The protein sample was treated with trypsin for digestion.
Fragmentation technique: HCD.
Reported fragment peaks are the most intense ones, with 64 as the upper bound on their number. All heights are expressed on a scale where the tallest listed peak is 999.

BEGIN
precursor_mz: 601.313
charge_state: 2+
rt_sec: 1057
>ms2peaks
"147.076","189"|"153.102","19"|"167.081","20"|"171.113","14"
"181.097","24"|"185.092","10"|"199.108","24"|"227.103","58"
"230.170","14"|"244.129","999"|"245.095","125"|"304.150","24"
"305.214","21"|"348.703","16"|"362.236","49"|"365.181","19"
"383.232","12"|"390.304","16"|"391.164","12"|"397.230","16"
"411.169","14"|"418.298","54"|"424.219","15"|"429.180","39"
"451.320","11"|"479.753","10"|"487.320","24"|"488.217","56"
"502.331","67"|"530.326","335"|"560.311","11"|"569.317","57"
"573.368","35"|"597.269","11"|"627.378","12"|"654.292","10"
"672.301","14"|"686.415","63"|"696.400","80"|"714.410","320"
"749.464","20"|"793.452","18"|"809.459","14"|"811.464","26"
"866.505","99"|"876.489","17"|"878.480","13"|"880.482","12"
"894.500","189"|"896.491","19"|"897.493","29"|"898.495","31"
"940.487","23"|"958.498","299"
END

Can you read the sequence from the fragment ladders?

From precursor m/z 601.313 and charge 2+, the neutral mass comes to 1200.611 Da.

y series | from C-terminus | start H2O + H+ (19.018):
y1 147.076: +128.058 = Q
y2 244.129: +97.053 = P
y3 391.164: +147.035 = M(+15.99)
y4 488.217: +97.053 = P
y6 672.301: +184.084 = a gap that could be P + S
Remainder from the last y ion to MH+: 529.32 = a gap that could be P + Q, after taking off the terminal +304.21

b series read N-terminus first; origin at a proton (1.007):
b1 362.236: +361.229 = G with the terminal +304.21
b3 530.326: +168.090 = a gap that could be A + P
b4 627.378: +97.052 = P
b5 714.410: +87.032 = S
b6 811.464: +97.054 = P
b7 958.498: +147.034 = M(+15.99)
Mass difference, last b ion to MH+ minus H2O: 225.11 = a gap that could be P + Q

Putting the steps together: (+304.21)-G[168.090 Da]PSPM(+15.99)PQ. This is not a full sequence.

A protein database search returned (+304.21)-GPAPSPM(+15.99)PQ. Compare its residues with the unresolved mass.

Gap 168.090 -> PA (168.090)
Whole peptide: calculated 1200.613 Da, measured 1200.611.

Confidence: confident
Matched peaks:
  147.076 y1
  167.081 internal PS-H2O
  185.092 internal PS
  227.103 y2-NH3
  244.129 y2
  245.095 internal PM(+15.99)
  305.214 whole tag
  362.236 b1
  391.164 y3
  424.219 y4-CH4SO
  429.180 internal PSPM(+15.99)
  488.217 y4
  502.331 a3
  530.326 b3
  569.317 parent-CH4SO++
  597.269 internal PAPSPM(+15.99)
  627.378 b4
  654.292 y6-H2O
  672.301 y6
  686.415 a5
  696.400 b5-H2O
  714.410 b5
  793.452 b6-H2O
  811.464 b6
  894.500 b7-CH4SO
  940.487 b7-H2O
  958.498 b7